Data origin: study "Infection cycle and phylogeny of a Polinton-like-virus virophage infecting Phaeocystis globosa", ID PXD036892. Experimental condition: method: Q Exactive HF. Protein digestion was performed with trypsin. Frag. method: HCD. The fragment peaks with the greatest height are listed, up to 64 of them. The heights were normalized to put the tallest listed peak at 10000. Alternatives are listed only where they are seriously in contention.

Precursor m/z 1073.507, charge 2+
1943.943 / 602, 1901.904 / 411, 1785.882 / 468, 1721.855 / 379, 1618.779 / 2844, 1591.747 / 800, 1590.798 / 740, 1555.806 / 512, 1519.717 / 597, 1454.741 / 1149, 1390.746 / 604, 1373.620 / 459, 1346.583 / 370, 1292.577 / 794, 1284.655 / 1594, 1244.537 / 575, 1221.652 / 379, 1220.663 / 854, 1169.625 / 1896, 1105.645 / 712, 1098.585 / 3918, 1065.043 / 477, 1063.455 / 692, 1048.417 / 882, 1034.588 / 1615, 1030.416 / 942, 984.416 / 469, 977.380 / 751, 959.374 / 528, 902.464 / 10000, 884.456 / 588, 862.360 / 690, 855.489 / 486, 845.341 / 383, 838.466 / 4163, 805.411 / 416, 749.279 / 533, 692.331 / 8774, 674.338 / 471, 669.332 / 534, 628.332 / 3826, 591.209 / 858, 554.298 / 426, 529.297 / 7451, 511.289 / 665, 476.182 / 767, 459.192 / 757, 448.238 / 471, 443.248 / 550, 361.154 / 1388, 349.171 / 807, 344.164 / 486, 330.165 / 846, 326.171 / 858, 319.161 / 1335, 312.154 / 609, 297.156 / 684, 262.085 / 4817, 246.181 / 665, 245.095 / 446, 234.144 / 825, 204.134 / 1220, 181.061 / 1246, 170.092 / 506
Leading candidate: NM(+15.99)VDDTGLDAPVPLPM(+15.99)VDSK - 0.99
PTMs: oxidation on M2 and oxidation on M16
Elemental formula: C90H148N22O34S2
Matched intensity: 66%
Cleavages seen: 15 of 19
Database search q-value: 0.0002
From protein: SKP1 component dimerisation domain-containing protein (PCOR1465_LOCUS1460, A0A7S1HR93)
Residues: 31-50
Fragment matches: y8 (902.46), y6 (692.33), b2 (262.09), y8-CH4SO (838.47), y10 (1098.59), y6-CH4SO (628.33), y11 (1169.63), y10-CH4SO (1034.59), y12 (1284.66), b3 (361.15), y14 (1454.74), b10-H2O (1030.42), b10 (1048.42), b5 (591.21), y2 (234.14), y3 (349.17), b4 (476.18), int. PM(+15.99)VD (459.19), b9 (977.38), b8 (862.36), b3-CH4SO (297.16), y8-H2O (884.46), b12 (1244.54), b7 (749.28), b9-H2O (959.37), y15 (1555.81), int. PM(+15.99)V (344.16), y4 (448.24), y17 (1785.88), int. PM(+15.99) (245.10), int. PLPM(+15.99)V (554.30), y7 (805.41), b8-NH3 (845.34), y17-CH4SO (1721.86)